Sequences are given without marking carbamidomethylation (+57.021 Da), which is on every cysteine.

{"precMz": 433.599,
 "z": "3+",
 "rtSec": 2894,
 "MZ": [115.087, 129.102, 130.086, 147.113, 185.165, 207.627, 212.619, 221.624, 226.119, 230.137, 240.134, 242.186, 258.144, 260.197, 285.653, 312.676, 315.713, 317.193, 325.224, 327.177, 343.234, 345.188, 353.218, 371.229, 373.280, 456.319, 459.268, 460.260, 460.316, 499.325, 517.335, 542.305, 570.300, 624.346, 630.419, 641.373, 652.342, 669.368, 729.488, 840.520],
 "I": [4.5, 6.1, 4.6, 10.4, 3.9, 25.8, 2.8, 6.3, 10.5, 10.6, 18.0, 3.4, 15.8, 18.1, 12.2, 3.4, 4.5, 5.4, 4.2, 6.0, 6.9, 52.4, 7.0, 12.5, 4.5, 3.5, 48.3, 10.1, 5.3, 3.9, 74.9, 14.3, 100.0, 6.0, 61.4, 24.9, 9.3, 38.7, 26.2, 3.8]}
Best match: RTSPQVLGSILK (99%)
Molecular formula: C57H103N17O17
From protein: FMR1-interacting protein NUFIP2 (NUFIP2, Q7Z417)
Observed mass: 1297.775 Da
Order not fixed by the main ion series: R1-S3
Peak labels: 129.102 (y1-H2O) | 130.086 (y1-NH3) | 147.113 (y1) | 212.619 (b4-H2O(2+)) | 221.624 (b4(2+)) | 226.119 (int PQ) | 240.134 (int LGS-H2O) | 242.186 (y2-H2O) | 258.144 (int LGS) | 260.197 (y2) | 285.653 (b5(2+)) | 315.713 (y6(2+)) | 317.193 (a3) | 327.177 (b3-H2O) | 345.188 (b3) | 371.229 (int LGSI) | 373.280 (y3) | 460.316 (y4) | 499.325 (y5-H2O) | 517.335 (y5) | 542.305 (a5) | 570.300 (b5) | 630.419 (y6) | 641.373 (a6) | 652.342 (b6-NH3) | 669.368 (b6) | 729.488 (y7) | 840.520 (y8-NH3)

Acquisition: Species sampled: Homo sapiens. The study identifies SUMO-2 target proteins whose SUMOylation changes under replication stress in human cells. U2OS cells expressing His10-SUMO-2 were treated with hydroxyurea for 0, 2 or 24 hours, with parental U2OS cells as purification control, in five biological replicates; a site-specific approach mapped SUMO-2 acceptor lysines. Recorded for this sample: strain: U2OS; treatment: hydroxyurea; time: 2 h; extract: His10-SUMO-2 conjugate purification (denaturing). The digestion used trypsin. How were the ions fragmented? By HCD.